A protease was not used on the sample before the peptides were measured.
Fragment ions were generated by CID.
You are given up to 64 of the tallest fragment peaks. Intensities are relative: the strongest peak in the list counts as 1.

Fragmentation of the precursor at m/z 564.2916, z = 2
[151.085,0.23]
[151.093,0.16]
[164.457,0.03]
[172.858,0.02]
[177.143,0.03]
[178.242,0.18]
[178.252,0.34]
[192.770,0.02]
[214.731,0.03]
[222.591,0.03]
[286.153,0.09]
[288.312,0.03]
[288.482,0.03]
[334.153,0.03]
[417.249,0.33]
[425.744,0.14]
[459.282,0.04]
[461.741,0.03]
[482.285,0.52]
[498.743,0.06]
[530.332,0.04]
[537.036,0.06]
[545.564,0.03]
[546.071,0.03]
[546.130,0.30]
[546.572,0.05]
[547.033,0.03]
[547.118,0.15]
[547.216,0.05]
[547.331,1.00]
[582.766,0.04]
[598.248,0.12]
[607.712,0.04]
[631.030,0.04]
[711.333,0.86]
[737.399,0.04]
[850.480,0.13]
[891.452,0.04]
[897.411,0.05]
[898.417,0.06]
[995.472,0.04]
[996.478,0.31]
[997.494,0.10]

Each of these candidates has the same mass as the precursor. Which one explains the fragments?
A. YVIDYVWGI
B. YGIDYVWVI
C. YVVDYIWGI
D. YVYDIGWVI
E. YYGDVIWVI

Best fit: E

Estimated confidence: secure, 98%
Peaks accounted for:
ion	m/z
y3	417.249
y4	530.332
b5	598.248
b6	711.333
b7	897.411
b7 13C	898.417
b8	996.478